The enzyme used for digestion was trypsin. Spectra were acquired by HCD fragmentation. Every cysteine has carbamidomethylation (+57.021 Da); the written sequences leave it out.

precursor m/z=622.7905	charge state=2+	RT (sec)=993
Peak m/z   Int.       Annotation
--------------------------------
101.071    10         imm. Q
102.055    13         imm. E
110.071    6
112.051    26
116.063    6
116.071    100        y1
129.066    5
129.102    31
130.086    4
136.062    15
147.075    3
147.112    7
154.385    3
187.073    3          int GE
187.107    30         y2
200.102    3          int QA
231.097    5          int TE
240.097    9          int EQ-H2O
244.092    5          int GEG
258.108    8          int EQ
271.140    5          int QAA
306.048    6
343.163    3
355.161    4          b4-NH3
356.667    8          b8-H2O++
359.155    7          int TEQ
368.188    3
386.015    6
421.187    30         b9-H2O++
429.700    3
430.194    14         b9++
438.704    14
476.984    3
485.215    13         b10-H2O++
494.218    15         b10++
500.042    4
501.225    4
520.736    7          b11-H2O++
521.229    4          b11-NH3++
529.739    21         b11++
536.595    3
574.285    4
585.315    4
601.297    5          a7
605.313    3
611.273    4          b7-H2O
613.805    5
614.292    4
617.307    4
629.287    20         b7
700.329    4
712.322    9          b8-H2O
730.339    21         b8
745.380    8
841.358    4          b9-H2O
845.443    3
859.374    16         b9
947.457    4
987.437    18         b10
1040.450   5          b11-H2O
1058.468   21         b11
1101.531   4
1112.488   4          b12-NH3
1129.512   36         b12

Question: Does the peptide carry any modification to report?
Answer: Nope.

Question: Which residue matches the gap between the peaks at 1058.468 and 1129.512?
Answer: The interval measures 71.044 and matches alanine (A), residue mass 71.037.

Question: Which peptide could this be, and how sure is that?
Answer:
1) KGEGDAATEQAAP (very strong, 99%)

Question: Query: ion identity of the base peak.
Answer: m/z 116.071 is identified as y1, representing the last residue (P), charge 1+.

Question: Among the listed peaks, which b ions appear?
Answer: b7, b8, b9, b10, b11 and b12.

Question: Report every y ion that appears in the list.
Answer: y1 and y2.